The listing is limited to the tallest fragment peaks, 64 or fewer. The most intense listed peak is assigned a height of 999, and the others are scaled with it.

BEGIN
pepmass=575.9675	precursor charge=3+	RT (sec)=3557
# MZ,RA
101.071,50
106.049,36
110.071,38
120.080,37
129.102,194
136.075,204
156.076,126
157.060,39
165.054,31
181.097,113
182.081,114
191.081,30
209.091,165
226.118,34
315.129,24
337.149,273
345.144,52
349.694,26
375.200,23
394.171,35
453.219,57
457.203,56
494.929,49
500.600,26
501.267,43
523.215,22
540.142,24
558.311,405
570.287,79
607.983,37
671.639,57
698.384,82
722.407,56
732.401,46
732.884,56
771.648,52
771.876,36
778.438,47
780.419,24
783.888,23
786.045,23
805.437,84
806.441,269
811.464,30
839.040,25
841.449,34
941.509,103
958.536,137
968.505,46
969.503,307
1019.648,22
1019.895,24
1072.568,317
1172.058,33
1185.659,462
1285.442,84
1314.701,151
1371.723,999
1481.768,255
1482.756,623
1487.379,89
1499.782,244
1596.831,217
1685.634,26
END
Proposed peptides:
1. EPQGEINFLKLTEAH	99%
Mods: none; Precursor error: +4.2 ppm; Share of listed intensity explained: 62%; Cleavages seen: 13 of 14; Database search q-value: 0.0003; Protein match: Integrin alpha-6 (ITGA6, E1BFQ6); Location: 921-935; Protein's organism: Bos taurus; Order not fixed by the main ion series: T12-E13
Annotated peaks:
m/z 1371.723: y12
m/z 1482.756: b13-NH3
m/z 1185.659: y10
m/z 1072.568: y9
m/z 337.149: b3-H2O
m/z 1481.768: b13-H2O
m/z 1499.782: b13
m/z 1596.831: y14
m/z 209.091: b2-H2O
m/z 1314.701: y11
m/z 958.536: y8
m/z 156.076: y1
m/z 941.509: y8-NH3
m/z 698.384: y6
m/z 570.287: y5
m/z 457.203: y4
m/z 101.071: imm Q
m/z 110.071: imm H
m/z 120.080: imm F
m/z 394.171: b4-H2O
m/z 226.118: internal PQ
m/z 811.464: y7
m/z 349.694: y6++
m/z 500.600: y13+++
m/z 315.129: internal QGE
m/z 375.200: internal INF
m/z 523.215: b5-H2O

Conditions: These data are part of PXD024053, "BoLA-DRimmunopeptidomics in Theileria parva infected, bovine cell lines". This sample is of Bos taurus origin. The spectra come from peptides that were not subjected to protease digestion.